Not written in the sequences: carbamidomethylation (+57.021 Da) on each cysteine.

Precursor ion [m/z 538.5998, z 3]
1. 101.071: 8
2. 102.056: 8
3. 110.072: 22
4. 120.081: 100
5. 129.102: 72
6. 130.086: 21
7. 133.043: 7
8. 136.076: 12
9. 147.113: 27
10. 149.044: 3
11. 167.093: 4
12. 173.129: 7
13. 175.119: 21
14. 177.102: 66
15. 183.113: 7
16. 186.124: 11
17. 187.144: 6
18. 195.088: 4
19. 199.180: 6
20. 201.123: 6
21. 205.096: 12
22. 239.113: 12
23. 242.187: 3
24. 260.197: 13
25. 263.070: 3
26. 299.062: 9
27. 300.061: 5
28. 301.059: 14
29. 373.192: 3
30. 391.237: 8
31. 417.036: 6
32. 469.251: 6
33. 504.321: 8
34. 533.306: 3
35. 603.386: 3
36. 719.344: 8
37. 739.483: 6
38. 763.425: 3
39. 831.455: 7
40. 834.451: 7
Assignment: GFM[Oxidation]DGKQACVLMIK (secure, 99%)
Modified residues: oxidation on M3 | Chemical formula: C69H116N18O20S3 | Precursor mass error: +0.0 ppm | Intensity explained: 67% | Bond coverage: 8 of 13 | From protein: Myosin-9 (MYH9, P35579) | Protein positions: 732-745 | Neutral mass: 1612.778 Da
Peak identities: 147.11: y1 | 260.20: y2 | 391.24: y3 | 504.32: y4 | 603.39: y5 | 763.43: y6 | 834.45: y7 | 205.10: b2 | 129.10: y1-H2O | 130.09: y1-NH3 | 242.19: y2-H2O | 177.10: a2 | 186.12: internal GK | 263.07: internal M[Oxidation]D | 373.19: internal CVL | 101.07: imm(Q) | 120.08: imm(F) | 133.04: imm(C(cam))

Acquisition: In terms of species, the sample is from Homo sapiens. Sample details: material: peripheral blood mononuclear cells; treatment: inflammatory stimulation; extract: cytoplasmic protein fraction; method: Q Exactive, shotgun LC-MS/MS. Protease used: trypsin. Fragmented by HCD.